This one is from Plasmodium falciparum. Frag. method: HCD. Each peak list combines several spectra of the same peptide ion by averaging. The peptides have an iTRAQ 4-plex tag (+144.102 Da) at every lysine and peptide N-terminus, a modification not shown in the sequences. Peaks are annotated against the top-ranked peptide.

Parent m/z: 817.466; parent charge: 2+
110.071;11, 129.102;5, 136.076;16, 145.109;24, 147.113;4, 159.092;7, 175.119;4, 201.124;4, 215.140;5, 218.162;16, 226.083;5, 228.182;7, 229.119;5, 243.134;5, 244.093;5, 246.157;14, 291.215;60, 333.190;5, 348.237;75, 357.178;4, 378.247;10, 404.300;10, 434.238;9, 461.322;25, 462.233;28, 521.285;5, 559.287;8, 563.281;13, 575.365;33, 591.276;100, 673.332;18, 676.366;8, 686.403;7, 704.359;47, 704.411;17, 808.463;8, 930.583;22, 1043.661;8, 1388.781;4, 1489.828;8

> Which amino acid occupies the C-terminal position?
Lysine, K.

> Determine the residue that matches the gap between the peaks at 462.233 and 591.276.
The gap is 129.043, which matches glutamate (E), residue mass 129.043.

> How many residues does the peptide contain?
The peptide has 12 residues.

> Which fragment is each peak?
291.215: y1 +K
348.237: y2 +G
461.322: y3 +I
575.365: y4 +N
704.411: y5 +E
930.583: y7 +LL
1043.661: y8 +I
1388.781: y11 +SEE
246.157: b1 +T
333.190: b2 +S
462.233: b3 +E
591.276: b4 +E
704.359: b5 +I
686.403: y5-H2O
218.162: a1
434.238: a3
563.281: a4
676.366: a5
808.463: p-H2O²⁺
215.140: int EI-CO
226.083: int EN-H2O
243.134: int EI
244.093: int EN
357.178: int LEN
145.109: intact tag

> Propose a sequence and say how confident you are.
TSEEILLENIGK
Confidence in the match: 99%

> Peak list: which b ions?
b1, b2, b3, b4 and b5.

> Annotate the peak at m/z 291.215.
The ion y1 accounts for m/z 291.215: the last residue (K), charge 1+.

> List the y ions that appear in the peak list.
y1, y2, y3, y4, y5, y7, y8 and y11.